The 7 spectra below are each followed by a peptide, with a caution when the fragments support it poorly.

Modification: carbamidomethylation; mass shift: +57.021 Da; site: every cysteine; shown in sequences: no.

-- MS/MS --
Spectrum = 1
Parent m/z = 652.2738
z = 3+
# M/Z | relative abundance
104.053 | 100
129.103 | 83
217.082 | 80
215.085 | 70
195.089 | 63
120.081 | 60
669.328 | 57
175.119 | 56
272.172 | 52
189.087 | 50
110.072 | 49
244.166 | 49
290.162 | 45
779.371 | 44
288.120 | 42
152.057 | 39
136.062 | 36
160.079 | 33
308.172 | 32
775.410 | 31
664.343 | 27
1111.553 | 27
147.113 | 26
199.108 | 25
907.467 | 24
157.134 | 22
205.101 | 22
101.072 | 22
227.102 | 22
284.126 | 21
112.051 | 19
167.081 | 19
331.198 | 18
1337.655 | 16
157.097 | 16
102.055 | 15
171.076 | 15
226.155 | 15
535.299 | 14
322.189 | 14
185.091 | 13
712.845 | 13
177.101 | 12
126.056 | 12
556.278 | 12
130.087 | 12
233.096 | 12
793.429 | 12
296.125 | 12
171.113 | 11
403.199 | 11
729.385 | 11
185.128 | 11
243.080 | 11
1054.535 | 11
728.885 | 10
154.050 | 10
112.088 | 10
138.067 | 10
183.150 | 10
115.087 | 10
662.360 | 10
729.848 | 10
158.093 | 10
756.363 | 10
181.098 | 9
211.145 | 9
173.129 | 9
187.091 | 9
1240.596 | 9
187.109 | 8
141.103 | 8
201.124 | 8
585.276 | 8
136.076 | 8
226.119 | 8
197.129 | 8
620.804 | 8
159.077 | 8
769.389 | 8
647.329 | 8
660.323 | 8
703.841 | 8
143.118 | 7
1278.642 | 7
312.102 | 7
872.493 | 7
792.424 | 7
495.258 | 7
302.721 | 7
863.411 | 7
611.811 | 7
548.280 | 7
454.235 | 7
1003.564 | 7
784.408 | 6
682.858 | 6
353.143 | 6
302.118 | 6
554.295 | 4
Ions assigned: 175.119 y1 +R, 322.189 y2 +F, 535.299 y4 +NV, 664.343 y5 +E, 779.371 y6 +D, 907.467 y7 +K, 454.235 y7++, 1054.535 y8 +F, 1111.553 y9 +G, 556.278 y9++, 1240.596 y10 +E, 620.804 y10++, 1337.655 y11 +P, 669.328 y11++, 712.845 y12++ +S, 756.363 y13++ +S, 158.093 y1-NH3, 660.323 y11-H2O++, 703.841 y12-H2O++, 863.411 y15-H3PO4++, 215.085 b2-H3PO4, 284.126 internal-PEG, 102.055 Imm-E, 104.053 Imm-M, 112.088 Imm-R-NH3, 120.081 Imm-F
Interpretation: MT(ph)MSSPEGFKDENVFR
Reliability: about even, 45%
Competing matches: MTMS(ph)SPEGFKDENVFR (less likely, 30%); MTMSS(ph)PEGFKDENVFR (less likely, 25%)

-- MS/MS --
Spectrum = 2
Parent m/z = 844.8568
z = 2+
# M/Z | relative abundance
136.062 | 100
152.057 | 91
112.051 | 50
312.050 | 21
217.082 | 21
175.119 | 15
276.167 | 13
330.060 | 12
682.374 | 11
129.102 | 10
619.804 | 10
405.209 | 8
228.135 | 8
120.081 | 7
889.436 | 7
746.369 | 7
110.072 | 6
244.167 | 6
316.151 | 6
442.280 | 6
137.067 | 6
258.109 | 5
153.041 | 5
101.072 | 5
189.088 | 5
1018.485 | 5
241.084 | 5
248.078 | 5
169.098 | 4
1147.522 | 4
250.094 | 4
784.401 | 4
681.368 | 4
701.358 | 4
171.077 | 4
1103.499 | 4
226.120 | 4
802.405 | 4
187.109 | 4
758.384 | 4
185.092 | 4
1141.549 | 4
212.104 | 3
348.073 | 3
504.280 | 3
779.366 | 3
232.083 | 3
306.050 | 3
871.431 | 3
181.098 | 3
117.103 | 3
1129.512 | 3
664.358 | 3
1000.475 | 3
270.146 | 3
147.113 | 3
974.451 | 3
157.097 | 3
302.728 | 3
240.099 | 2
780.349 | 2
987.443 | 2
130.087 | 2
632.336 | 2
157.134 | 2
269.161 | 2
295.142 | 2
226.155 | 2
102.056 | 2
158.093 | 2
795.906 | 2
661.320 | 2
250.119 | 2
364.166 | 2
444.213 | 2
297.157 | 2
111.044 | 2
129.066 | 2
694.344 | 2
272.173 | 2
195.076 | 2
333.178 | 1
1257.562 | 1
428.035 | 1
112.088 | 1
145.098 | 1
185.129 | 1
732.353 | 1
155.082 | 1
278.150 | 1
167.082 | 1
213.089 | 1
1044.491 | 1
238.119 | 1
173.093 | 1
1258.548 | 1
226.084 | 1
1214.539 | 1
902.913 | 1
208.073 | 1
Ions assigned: 175.119 y1 +R, 276.167 y2 +T, 405.209 y3 +E, 504.280 y4 +V, 632.336 y5 +Q, 217.082 b2 +TD, 316.151 b3 +V, 444.213 b4 +Q, 158.093 y1-NH3, 701.358 y6-H3PO4, 802.405 y7-H3PO4, 889.436 y8-H3PO4, 1018.485 y9-H3PO4, 1147.522 y10-H3PO4, 189.088 a2, 101.072 Imm-Q, 102.056 Imm-E, 112.088 Imm-R-NH3
Interpretation: TDVQEESTS(ph)QVETR
Reliability: more likely than not, 65%
Competing matches: TDVQEES(ph)TSQVETR (less likely, 20%); TDVQEEST(ph)SQVETR (less likely, 15%)

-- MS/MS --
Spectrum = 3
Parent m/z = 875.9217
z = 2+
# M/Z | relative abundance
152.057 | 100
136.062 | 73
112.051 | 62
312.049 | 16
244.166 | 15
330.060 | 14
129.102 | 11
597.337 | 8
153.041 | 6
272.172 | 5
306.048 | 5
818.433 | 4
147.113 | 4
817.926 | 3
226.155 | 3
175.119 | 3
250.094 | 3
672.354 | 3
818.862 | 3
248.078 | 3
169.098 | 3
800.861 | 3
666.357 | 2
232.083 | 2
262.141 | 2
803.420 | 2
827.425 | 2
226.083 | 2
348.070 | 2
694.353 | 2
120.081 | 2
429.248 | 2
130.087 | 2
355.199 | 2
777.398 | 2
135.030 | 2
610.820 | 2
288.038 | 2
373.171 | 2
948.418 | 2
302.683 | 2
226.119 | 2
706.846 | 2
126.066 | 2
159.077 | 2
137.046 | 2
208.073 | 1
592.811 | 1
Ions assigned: 147.113 y1 +K, 244.166 y2 +P, 429.248 y4 +GQ, 597.337 y6 +PA, 948.418 y9 +PSS(ph), 803.420 b9, 129.102 y1-H2O, 130.087 y1-NH3, 226.155 y2-H2O, 355.199 y3-NH3, 666.357 y7-H3PO4
Interpretation: KSALGTSASPSS(ph)PAGQPK
Reliability: more likely than not, 75%
Competing matches: KSALGTSASPS(ph)SPAGQPK (less likely, 15%)

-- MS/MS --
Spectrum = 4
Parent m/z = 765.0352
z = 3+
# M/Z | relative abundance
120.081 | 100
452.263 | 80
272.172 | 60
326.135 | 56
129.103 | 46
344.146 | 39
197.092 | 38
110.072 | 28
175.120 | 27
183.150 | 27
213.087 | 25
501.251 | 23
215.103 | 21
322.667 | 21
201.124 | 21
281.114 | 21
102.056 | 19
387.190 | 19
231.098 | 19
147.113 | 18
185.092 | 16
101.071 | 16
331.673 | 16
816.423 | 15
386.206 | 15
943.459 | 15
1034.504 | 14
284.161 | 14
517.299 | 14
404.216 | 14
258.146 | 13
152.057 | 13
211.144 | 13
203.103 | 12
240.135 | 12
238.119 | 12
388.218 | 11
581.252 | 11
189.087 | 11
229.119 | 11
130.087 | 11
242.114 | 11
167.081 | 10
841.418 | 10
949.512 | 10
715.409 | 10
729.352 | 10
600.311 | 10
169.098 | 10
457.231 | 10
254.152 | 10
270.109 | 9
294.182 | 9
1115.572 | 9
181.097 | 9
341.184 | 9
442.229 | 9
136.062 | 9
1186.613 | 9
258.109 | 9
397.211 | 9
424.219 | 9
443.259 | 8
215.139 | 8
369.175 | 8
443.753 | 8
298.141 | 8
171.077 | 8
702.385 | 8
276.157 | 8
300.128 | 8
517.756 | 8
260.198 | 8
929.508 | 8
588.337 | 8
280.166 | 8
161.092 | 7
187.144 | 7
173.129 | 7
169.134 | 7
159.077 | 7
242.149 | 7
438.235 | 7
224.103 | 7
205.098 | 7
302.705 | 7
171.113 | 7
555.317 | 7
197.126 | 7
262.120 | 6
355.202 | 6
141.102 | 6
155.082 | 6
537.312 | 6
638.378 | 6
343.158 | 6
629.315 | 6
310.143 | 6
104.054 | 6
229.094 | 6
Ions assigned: 147.113 y1 +K, 276.157 y2 +E, 404.216 y3 +Q, 517.299 y4 +I, 588.337 y5 +A, 702.385 y6 +N, 816.423 y7 +N, 929.508 y8 +L, 1115.572 y10 +DA, 1186.613 y11 +A, 215.103 b2 +(ac)-AT, 344.146 b3 +E, 457.231 b4 +L, 129.103 y1-H2O, 130.087 y1-NH3, 258.146 y2-H2O, 386.206 y3-H2O, 387.190 y3-NH3, 197.092 b2-H2O, 326.135 b3-H2O, 258.109 internal-ADA, 397.211 internal-PLAD, 442.229 internal-AIQE, 101.071 Imm-Q, 102.056 Imm-E
Interpretation: (ac)-ATELTTGT(ph)PLADALNNAIQEK
Reliability: more likely than not, 80%
Competing matches: (ac)-ATELTT(ph)GTPLADALNNAIQEK (less likely, 10%); (ac)-ATELT(ph)TGTPLADALNNAIQEK (less likely, 10%)

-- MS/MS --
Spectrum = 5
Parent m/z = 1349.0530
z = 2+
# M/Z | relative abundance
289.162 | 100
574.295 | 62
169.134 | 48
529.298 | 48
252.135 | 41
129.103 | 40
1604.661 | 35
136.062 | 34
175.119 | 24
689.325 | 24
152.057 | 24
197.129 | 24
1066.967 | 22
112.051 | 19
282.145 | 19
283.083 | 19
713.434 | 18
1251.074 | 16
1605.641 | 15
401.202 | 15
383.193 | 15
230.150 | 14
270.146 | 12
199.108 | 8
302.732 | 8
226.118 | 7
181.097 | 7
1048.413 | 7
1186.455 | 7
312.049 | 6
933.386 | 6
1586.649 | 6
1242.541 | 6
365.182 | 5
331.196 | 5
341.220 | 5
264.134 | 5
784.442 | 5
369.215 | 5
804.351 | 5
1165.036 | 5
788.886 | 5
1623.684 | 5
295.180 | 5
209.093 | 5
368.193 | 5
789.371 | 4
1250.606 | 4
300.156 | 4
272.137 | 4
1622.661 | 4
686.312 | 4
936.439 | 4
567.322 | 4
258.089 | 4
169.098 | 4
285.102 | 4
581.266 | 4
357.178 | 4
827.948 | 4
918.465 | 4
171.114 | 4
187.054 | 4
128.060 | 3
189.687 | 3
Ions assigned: 175.119 y1 +R, 289.162 y2 +N, 574.295 y5 +GID, 689.325 y6 +D, 804.351 y7 +D, 933.386 y8 +E, 1048.413 y9 +D, 270.146 b3 +ATP, 369.215 b4 +V, 567.322 b6 +PT, 272.137 y2-NH3, 1622.661 y15-H3PO4, 252.135 b3-H2O, 341.220 a4, 282.145 internal-PTT-H2O, 300.156 internal-PTT
Interpretation: ATPVPTTT(ph)KPASYSS(ph)DEDDGIDNR
Reliability: less likely, 25%
Competing matches: ATPVPTTT(ph)KPAS(ph)YSSDEDDGIDNR (less likely, 15%); ATPVPTTT(ph)KPASYS(ph)SDEDDGIDNR (less likely, 15%); ATPVPTT(ph)TKPASYSS(ph)DEDDGIDNR (less likely, 5%)

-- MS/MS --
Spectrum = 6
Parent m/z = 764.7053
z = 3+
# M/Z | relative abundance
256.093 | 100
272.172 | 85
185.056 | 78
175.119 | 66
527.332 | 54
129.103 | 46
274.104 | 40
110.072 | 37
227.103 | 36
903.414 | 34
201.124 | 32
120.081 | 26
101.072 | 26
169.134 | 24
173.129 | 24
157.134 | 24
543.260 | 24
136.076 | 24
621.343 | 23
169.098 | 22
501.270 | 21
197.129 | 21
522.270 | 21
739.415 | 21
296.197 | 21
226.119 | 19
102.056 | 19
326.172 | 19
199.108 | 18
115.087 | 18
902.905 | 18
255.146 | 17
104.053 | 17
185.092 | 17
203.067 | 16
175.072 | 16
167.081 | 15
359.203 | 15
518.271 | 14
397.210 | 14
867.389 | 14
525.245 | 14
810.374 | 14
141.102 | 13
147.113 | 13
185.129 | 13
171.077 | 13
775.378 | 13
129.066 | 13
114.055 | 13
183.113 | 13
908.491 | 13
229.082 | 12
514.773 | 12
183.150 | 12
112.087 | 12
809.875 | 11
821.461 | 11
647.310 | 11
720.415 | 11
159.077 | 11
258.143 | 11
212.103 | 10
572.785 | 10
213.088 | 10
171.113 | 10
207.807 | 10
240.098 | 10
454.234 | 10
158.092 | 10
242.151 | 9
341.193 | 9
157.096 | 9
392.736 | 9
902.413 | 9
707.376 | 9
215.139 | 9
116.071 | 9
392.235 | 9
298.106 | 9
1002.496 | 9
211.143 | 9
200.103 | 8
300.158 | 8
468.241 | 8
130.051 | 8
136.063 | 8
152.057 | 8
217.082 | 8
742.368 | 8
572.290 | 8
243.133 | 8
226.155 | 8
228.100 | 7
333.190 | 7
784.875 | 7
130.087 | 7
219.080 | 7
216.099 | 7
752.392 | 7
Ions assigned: 175.119 y1 +R, 272.172 y2 +P, 359.203 y3 +S, 522.270 y4 +Y, 621.343 y5 +V, 720.415 y6 +V, 821.461 y7 +T, 908.491 y8 +S, 201.124 b2 +LS, 158.092 y1-NH3, 255.146 y2-NH3, 341.193 y3-H2O, 784.875 y14-H3PO4++, 183.113 b2-H2O, 296.197 b3-H2O, 173.129 a2, 200.103 internal-AGA, 242.151 internal-LAG, 101.072 Imm-Q, 110.072 Imm-H, 112.087 Imm-R-NH3, 136.076 Imm-Y
Interpretation: LSLAGAIHS(ph)PDNQSTVVYSPR
Reliability: highly likely, 95%
Formula: C96H155N28O35P
Theoretical neutral mass: 2291.0947 Da
Matched intensity: 28%
Bonds covered: 9 of 20

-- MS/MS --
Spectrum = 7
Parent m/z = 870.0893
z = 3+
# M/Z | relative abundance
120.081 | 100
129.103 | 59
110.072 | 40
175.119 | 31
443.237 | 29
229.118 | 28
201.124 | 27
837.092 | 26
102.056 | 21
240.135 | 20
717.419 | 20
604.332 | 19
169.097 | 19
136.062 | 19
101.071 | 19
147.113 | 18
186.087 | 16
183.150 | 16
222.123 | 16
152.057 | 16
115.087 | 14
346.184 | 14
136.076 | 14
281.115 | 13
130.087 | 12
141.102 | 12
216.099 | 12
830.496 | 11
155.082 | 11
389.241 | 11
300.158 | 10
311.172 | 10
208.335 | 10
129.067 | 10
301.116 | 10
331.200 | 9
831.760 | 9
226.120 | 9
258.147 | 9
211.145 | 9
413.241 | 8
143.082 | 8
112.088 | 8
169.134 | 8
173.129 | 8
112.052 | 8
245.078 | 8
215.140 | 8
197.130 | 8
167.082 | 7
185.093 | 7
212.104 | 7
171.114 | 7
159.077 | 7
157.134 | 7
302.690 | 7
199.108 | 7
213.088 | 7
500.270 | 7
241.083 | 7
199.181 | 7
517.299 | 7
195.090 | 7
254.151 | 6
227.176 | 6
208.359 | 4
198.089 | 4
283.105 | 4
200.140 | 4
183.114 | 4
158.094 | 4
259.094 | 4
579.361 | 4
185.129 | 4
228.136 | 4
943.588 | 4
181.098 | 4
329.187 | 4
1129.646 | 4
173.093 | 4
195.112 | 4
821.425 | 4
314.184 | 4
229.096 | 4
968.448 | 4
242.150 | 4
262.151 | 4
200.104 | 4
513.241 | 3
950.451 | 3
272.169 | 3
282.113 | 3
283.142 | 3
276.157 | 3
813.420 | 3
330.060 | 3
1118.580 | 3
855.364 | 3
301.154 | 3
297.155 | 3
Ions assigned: 147.113 y1 +K, 276.157 y2 +E, 389.241 y3 +L, 517.299 y4 +Q, 604.332 y5 +S, 717.419 y6 +L, 830.496 y7 +I, 943.588 y8 +L, 1129.646 y10 +DA, 229.096 b2 +NN, 513.241 b5 +QGV, 129.103 y1-H2O, 130.087 y1-NH3, 258.147 y2-H2O, 500.270 y4-NH3, 855.364 b9-H3PO4, 968.448 b10-H3PO4, 101.071 Imm-Q, 102.056 Imm-E
Interpretation: NNQGVS(ph)DSALDGQLDALILSQLEK
Reliability: about even, 55%
Competing matches: NNQGVSDS(ph)ALDGQLDALILSQLEK (less likely, 35%)

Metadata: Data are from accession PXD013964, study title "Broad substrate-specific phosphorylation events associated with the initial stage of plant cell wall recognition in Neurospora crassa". The sample under study is from Neurospora crassa. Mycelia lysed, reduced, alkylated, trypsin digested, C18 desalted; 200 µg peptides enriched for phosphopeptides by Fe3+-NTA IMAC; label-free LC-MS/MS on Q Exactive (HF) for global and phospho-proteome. Peptides were generated by digestion with trypsin.